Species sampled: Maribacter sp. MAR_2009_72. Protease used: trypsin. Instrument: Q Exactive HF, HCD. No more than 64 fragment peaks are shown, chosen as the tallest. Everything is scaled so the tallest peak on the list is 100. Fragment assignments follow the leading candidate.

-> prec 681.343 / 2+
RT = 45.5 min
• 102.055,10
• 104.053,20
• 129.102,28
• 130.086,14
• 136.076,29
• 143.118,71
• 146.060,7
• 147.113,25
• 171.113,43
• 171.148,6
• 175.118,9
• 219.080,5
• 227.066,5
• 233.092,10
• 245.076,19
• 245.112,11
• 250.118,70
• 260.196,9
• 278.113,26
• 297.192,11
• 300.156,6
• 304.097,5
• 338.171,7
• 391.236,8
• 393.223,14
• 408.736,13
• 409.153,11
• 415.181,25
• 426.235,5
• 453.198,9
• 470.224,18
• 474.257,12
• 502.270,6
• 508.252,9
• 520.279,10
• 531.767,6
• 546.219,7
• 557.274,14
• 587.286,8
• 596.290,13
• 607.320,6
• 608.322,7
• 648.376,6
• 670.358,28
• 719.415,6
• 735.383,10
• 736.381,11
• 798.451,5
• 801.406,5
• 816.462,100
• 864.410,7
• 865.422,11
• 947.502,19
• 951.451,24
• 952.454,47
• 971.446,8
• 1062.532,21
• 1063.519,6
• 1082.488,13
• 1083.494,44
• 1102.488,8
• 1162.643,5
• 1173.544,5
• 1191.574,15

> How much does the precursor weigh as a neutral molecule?
Neutral mass: 1360.671 Da; formula: (m/z − 1.00728) × 2.

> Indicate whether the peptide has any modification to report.
Nope.

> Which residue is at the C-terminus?
Lysine [K].

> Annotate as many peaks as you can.
102.055 = immonium E, 104.053 = immonium M, 129.102 = y1-H2O+, 130.086 = y1-NH3+, 143.118 = a2+, 147.113 = y1+, 171.113 = b2+, 227.066 = int. ED-H2O, 245.076 = int. ED, 260.196 = y2+, 297.192 = int. PAK, 300.156 = b3+, 391.236 = y3+, 408.736 = y7++, 415.181 = b4+, 426.235 = int. PAKE, 474.257 = y8++, 502.270 = y4-H2O+, 520.279 = y4+, 531.767 = y9++, 546.219 = b5+, 557.274 = int. PAKEM, 587.286 = y10-H2O++, 596.290 = y10++, 648.376 = y5+, 670.358 = int. PAKEML, 719.415 = y6+, 798.451 = y7-H2O+, 816.462 = y7+, 947.502 = y8+, 971.446 = b9+, 1062.532 = y9+, 1102.488 = b10+, 1191.574 = y10+

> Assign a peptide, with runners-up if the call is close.
GLEDMPAKEMLK
Probability: 0.99
Probable second peptide in the scan: NYMSEQVDFAR [z=2] - 175.118 = y1+, 278.113 = b2+, 393.223 = y3+, 409.153 = b3+, 508.252 = y4+, 607.320 = y5+, 951.451 = y8+, 1082.488 = y9+